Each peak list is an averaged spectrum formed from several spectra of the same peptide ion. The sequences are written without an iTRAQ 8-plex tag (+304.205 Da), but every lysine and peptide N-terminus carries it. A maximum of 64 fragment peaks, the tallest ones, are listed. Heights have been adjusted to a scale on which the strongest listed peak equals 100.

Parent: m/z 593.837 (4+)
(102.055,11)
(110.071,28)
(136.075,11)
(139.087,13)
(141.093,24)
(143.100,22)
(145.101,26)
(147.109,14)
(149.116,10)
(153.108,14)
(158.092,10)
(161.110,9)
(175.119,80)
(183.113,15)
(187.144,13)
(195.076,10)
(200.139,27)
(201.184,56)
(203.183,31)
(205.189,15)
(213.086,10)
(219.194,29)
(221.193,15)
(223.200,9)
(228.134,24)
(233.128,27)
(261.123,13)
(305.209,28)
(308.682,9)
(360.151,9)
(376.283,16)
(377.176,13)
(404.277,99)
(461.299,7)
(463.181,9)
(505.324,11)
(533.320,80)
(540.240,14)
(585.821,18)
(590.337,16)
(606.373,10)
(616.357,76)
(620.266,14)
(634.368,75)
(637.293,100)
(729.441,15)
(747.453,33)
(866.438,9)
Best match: VETLLNLDTKPYSDR
How sure: 0.99
Marked peaks:
- 102.055: imm(E)
- 136.075: imm(Y)
- 158.092: y1-NH3
- 175.119: y1
- 200.139: internal-LN-CO
- 228.134: internal-LN
- 233.128: internal-PY-CO
- 261.123: internal-PY
- 305.209: intact tag
- 360.151: y3-NH3
- 376.283: a1
- 377.176: y3
- 404.277: b1
- 463.181: internal-PYSD
- 505.324: a2
- 533.320: b2
- 540.240: y4
- 585.821: y7 2+
- 606.373: a3
- 616.357: b3-H2O
- 620.266: y5-NH3
- 634.368: b3
- 637.293: y5
- 729.441: b4-H2O
- 747.453: b4

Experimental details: The material is from Arabidopsis thaliana. Fragmented by HCD.